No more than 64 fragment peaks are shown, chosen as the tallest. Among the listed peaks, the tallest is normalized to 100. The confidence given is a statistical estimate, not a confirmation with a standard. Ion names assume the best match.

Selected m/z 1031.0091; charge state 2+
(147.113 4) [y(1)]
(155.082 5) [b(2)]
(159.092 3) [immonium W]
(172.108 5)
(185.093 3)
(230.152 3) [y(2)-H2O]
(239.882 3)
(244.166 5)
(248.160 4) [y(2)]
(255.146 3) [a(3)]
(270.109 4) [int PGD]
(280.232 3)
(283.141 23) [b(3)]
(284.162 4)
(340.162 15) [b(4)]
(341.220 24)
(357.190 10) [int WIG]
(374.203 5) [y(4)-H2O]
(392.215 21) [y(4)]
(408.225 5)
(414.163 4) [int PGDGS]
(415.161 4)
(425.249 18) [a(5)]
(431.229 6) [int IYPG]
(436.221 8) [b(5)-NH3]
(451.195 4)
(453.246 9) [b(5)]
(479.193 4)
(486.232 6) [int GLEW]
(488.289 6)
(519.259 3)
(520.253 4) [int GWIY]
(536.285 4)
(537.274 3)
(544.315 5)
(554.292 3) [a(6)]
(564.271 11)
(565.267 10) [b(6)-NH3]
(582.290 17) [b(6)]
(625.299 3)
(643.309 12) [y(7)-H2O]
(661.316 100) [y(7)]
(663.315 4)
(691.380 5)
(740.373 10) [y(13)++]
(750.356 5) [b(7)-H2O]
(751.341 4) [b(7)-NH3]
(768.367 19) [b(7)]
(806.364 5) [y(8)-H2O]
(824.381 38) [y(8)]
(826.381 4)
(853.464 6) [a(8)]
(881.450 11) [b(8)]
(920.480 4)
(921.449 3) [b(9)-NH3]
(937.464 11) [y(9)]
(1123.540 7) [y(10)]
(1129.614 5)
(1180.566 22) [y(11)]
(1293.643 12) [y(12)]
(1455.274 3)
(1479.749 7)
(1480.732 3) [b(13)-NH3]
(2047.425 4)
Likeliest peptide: PGQGLEWIGWIYPGDGSTK
Confidence: 99%
PTMs: none
Elemental formula: C96H137N23O28
Error: +1.6 ppm
Cleavages seen: 14 of 18

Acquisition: Cleavage enzyme: trypsin. The mass spectrometer used was Q Exactive HF, with HCD as the fragmentation method.